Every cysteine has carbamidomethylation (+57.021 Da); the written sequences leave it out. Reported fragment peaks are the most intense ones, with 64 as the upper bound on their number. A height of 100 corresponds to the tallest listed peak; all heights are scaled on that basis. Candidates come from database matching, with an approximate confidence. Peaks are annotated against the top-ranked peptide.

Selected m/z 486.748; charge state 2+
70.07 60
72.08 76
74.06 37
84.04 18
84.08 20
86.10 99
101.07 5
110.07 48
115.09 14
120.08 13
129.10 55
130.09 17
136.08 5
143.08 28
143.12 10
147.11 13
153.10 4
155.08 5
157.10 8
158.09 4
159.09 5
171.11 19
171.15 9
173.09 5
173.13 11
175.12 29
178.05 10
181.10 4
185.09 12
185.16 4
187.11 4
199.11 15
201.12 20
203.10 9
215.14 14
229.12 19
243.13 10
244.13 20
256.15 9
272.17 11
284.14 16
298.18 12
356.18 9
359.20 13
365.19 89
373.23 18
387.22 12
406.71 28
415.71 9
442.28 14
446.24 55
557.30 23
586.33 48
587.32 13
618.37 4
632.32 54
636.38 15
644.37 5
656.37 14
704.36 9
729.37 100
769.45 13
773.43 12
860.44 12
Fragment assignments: 175.12 = y1 | 359.20 = y3 | 446.24 = y4 | 632.32 = y5 | 729.37 = y6 | 365.19 = y6^2 | 415.71 = y7^2 | 143.08 = b2 | 244.13 = b3 | 158.09 = y1-NH3 | 356.18 = y6-H2O^2 | 406.71 = y7-H2O^2 | 115.09 = a2 | 70.07 = immonium P | 74.06 = immonium T | 159.09 = immonium W
Shortlist:
1. AATPWSPSR (confidence 99%)
Modified residues: none
Molecular formula: C43H65N13O13
Theoretical neutral mass: 971.4825 Da
Share of listed intensity explained: 40%
Bond coverage: 6 of 8
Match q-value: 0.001
Source protein: Alanine-rich protein (RAM_30630, A0A9R0P1M9)
Position in protein: 40-48
Taxon: Amycolatopsis mediterranei
Stretches of unproven order: P7-S8

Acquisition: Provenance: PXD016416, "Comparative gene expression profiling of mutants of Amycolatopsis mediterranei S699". The biological source of the sample is Amycolatopsis mediterranei S699. Recorded for this sample: material: cells. Protein cleavage by trypsin. Spectrometer: Q Exactive.